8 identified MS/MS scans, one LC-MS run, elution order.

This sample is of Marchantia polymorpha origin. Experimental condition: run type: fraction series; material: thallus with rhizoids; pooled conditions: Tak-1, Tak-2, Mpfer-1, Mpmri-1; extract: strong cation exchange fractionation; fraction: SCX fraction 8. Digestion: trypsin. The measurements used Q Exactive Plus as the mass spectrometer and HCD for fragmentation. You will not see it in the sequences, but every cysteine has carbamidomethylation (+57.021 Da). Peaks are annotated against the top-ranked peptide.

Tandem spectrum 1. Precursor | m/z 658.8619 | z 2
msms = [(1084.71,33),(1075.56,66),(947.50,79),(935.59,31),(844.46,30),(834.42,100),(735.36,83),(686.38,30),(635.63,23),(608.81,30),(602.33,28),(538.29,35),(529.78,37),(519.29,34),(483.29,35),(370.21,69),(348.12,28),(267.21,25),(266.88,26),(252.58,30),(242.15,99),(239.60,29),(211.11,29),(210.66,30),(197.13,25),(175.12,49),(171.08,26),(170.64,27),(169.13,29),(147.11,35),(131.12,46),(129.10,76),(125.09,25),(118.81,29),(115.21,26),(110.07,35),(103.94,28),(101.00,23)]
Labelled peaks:
- 147.11: y1 +K
- 519.29: y4 +SER
- 735.36: y6 +TD
- 834.42: y7 +V
- 947.50: y8 +L
- 1075.56: y9 +Q
- 538.29: y9 2+
- 602.33: y10 2+ +Q
- 242.15: b2 +LQ
- 370.21: b3 +Q
- 483.29: b4 +L
- 129.10: y1-H2O
- 529.78: y9-NH3 2+
Proposed sequence: LQQLVTDSERK
Certainty: very strong, 99%
Alternatives: n/a
Monoisotopic mass: 1315.7096 Da; Precursor error: -0.3 ppm; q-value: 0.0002; Observed mass: 1315.709 Da

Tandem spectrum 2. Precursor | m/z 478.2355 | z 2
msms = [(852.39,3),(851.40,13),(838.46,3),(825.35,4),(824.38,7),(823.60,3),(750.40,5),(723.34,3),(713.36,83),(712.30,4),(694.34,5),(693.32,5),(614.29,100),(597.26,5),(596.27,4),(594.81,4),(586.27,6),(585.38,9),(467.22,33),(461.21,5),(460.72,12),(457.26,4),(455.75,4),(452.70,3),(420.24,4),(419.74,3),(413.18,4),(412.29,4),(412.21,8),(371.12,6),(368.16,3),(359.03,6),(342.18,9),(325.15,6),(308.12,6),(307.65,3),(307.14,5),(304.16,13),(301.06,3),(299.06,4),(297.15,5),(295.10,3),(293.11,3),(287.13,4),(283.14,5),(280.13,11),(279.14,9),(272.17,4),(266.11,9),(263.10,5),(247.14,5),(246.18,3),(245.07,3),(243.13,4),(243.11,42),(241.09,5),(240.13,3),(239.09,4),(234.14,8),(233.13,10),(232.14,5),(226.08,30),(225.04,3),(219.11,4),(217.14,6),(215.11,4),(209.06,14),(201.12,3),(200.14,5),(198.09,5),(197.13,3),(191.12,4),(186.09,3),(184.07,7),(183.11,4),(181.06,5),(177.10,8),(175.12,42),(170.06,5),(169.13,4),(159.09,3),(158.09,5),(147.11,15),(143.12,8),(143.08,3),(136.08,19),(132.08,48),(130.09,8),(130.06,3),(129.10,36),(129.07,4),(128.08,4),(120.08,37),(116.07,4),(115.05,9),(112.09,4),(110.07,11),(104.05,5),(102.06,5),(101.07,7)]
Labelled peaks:
- 175.12: y1 +R
- 304.16: y2 +E
- 467.22: y3 +Y
- 614.29: y4 +F
- 307.65: y4 2+
- 713.36: y5 +V
- 243.11: b2 +NQ
- 342.18: b3 +V
- 158.09: y1-NH3
- 287.13: y2-NH3
- 597.26: y4-NH3
- 412.21: y6-H2O 2+
- 226.08: b2-NH3
- 325.15: b3-NH3
- 215.11: a2
- 247.14: int(VF)
- 293.11: int(YE)
- 101.07: imm Q
- 102.06: imm E
- 112.09: imm R-NH3
- 120.08: imm F
- 136.08: imm Y
Proposed sequence: NQVFYER
Certainty: very strong, 99%
Alternatives: n/a
Monoisotopic mass: 954.4559 Da; Precursor error: +0.5 ppm; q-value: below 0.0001; Observed mass: 954.456 Da

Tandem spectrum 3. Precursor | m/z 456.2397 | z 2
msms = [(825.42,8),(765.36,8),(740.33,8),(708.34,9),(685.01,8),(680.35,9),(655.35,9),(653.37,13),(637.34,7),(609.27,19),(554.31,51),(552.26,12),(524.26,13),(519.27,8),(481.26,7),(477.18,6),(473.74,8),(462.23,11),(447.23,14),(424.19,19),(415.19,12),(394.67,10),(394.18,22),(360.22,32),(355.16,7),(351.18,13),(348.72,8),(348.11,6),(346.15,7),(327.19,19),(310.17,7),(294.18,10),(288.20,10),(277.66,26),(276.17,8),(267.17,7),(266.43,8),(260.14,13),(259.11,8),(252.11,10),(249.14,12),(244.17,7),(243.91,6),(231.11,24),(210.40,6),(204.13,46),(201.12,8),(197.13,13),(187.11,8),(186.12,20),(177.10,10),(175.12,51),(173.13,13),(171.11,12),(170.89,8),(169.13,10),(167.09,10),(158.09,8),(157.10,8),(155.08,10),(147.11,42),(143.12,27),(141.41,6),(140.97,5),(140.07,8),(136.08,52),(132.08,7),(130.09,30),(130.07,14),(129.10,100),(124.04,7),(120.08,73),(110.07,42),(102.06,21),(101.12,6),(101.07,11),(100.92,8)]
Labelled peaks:
- 147.11: y1 +K
- 204.13: y2 +G
- 360.22: y4 +GV
- 249.14: y5 2+ +H
- 554.31: y6 +G
- 277.66: y6 2+
- 653.37: y7 +V
- 327.19: y7 2+
- 259.11: b2 +[Gln->pyro-Glu]-QF
- 552.26: b5 +VGH
- 609.27: b6 +G
- 708.34: b7 +V
- 765.36: b8 +G
- 129.10: y1-H2O
- 130.09: y1-NH3
- 186.12: y2-H2O
- 187.11: y2-NH3
- 231.11: a2
- 524.26: a5
- 680.35: a7
- 447.23: precursor-H2O 2+
- 252.11: int(GHG)
- 351.18: int(VGHG)
- 101.07: imm Q
- 110.07: imm H
- 120.08: imm F
Proposed sequence: [Gln->pyro-Glu]-QFVGHGVGK
Certainty: very strong, 99%
Alternatives: n/a
Monoisotopic mass: 910.4661 Da; Precursor error: -1.4 ppm; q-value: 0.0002; Observed mass: 910.465 Da

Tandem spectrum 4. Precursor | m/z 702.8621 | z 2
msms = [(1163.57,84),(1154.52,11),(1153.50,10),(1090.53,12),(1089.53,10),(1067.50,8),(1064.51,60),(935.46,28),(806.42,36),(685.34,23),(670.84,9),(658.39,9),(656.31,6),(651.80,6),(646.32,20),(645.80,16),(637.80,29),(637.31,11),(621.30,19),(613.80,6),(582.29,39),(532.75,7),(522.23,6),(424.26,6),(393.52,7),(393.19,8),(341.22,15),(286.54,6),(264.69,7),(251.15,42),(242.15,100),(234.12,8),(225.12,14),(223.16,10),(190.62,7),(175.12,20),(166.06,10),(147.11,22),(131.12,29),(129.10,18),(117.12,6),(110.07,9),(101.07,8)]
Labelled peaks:
- 175.12: y1 +R
- 393.19: y3 +SM
- 522.23: y4 +E
- 621.30: y5 +V
- 806.42: y7 +GK
- 935.46: y8 +E
- 1064.51: y9 +E
- 532.75: y9 2+
- 1163.57: y10 +V
- 582.29: y10 2+
- 646.32: y11 2+ +Q
- 242.15: b2 +LQ
- 341.22: b3 +V
- 637.31: y11-H2O 2+
- 637.80: y11-NH3 2+
- 225.12: b2-NH3
- 101.07: imm Q
Proposed sequence: LQVEEGKVESMR
Certainty: very strong, 99%
Alternatives: n/a
Monoisotopic mass: 1403.7079 Da; Precursor error: +1.3 ppm; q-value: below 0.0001; Observed mass: 1403.710 Da

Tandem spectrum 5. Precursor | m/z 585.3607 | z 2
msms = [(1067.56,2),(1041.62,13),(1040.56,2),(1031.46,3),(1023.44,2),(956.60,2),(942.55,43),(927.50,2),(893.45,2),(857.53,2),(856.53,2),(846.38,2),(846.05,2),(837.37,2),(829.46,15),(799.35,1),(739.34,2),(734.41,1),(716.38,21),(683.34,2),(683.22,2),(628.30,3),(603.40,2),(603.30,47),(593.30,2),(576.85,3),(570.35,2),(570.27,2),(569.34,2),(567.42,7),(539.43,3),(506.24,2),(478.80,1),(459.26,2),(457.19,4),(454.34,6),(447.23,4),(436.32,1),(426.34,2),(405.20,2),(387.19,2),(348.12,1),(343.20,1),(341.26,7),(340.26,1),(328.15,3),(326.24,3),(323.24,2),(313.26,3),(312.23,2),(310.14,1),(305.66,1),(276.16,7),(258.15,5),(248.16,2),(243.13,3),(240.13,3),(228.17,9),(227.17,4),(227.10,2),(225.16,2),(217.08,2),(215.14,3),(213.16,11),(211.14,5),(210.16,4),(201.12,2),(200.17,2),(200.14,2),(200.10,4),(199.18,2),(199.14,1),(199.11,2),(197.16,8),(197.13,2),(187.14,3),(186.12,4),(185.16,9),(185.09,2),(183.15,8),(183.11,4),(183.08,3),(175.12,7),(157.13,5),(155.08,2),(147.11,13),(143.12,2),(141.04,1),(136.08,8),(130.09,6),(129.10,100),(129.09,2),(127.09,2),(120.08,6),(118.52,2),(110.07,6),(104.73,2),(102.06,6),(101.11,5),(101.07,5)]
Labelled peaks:
- 147.11: y1 +K
- 276.16: y2 +E
- 405.20: y3 +E
- 506.24: y4 +T
- 603.30: y5 +P
- 716.38: y6 +I
- 829.46: y7 +I
- 942.55: y8 +L
- 1041.62: y9 +V
- 228.17: b2 +KV
- 341.26: b3 +L
- 454.34: b4 +I
- 567.42: b5 +I
- 129.10: y1-H2O
- 130.09: y1-NH3
- 258.15: y2-H2O
- 387.19: y3-H2O
- 210.16: b2-H2O
- 211.14: b2-NH3
- 323.24: b3-H2O
- 436.32: b4-H2O
- 101.11: a1
- 200.17: a2
- 313.26: a3
- 426.34: a4
- 539.43: a5
- 576.85: precursor-NH3 2+
- 185.16: int(VL-CO)
- 199.11: int(PT)
- 199.18: int(LI-CO)
- 213.16: int(VL)
- 227.17: int(LI)
- 310.14: int(PTE-H2O)
- 326.24: int(VLI)
- 328.15: int(PTE)
- 340.26: int(LII)
- 457.19: int(PTEE)
- 102.06: imm E
Proposed sequence: KVLIIPTEEK
Certainty: very strong, 99%
Alternatives: n/a
Monoisotopic mass: 1168.7067 Da; Precursor error: +0.1 ppm; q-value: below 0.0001; Observed mass: 1168.707 Da

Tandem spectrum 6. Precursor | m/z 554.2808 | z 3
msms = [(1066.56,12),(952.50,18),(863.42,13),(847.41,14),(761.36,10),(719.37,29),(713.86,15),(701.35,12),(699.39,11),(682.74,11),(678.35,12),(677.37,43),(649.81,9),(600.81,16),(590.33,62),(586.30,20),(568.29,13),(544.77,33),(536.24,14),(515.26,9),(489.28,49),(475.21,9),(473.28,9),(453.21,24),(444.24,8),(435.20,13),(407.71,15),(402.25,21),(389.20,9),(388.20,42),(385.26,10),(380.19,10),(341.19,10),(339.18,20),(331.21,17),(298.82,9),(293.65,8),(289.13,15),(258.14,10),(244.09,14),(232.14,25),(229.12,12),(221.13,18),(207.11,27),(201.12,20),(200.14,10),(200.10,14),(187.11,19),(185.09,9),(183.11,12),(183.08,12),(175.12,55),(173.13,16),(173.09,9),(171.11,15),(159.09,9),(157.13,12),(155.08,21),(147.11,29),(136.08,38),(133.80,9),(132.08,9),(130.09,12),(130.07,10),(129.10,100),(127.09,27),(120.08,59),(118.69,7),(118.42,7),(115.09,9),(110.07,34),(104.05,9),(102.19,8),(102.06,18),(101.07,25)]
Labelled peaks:
- 175.12: y1 +R
- 232.14: y2 +G
- 331.21: y3 +V
- 402.25: y4 +A
- 489.28: y5 +S
- 590.33: y6 +T
- 719.37: y7 +E
- 289.13: b2 +CK
- 388.20: b3 +V
- 586.30: b5 +PT
- 293.65: b5 2+
- 699.39: b6 +I
- 407.71: b7 2+ +D
- 701.35: y7-H2O
- 678.35: y13-NH3 2+
- 568.29: b5-H2O
- 341.19: b6-H2O 2+
- 258.14: int(SAV)
- 101.07: imm Q
- 102.06: imm E
Proposed sequence: CKVPTIDQETSAVGR
Certainty: very strong, 99%
Alternatives: n/a
Monoisotopic mass: 1659.8250 Da; Precursor error: -2.7 ppm; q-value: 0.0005; Observed mass: 1659.821 Da

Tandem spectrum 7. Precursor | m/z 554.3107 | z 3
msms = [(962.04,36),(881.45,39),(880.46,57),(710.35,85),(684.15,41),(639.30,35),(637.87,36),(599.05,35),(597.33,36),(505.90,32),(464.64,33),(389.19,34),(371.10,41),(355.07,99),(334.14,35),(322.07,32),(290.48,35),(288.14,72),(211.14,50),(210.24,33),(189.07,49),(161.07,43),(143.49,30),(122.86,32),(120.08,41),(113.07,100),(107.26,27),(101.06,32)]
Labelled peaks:
- 639.30: y5
- 710.35: y6 +A
- 880.46: y8 +GI
- 637.87: y12 2+
- 189.07: b2 +GM
- 288.14: b3 +V
- 597.33: b6 +VPL
- 161.07: a2
- 334.14: int(ADF)
- 120.08: imm F
Proposed sequence: GMVVPLIAGIADFMVK
Certainty: strong, 90%
Alternatives: n/a
Monoisotopic mass: 1659.9092 Da; Precursor error: +0.6 ppm; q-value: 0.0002; Observed mass: 1659.910 Da

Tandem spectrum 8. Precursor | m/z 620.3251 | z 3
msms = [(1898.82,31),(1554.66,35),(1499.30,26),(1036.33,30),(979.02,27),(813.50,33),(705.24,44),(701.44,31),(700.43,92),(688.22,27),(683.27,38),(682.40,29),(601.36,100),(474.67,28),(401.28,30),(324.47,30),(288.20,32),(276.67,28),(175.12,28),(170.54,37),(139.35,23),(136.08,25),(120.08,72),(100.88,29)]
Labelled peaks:
- 175.12: y1 +R
- 288.20: y2 +I
- 401.28: y3 +L
- 601.36: y5 +AE
- 700.43: y6 +V
- 813.50: y7 +L
- 705.24: b6
Proposed sequence: NDM[Oxidation]DNVVEILVAELIR
Certainty: strong, 90%
Alternatives: n/a
Monoisotopic mass: 1857.9506 Da; Precursor error: +1.5 ppm; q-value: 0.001; Observed mass: 1857.953 Da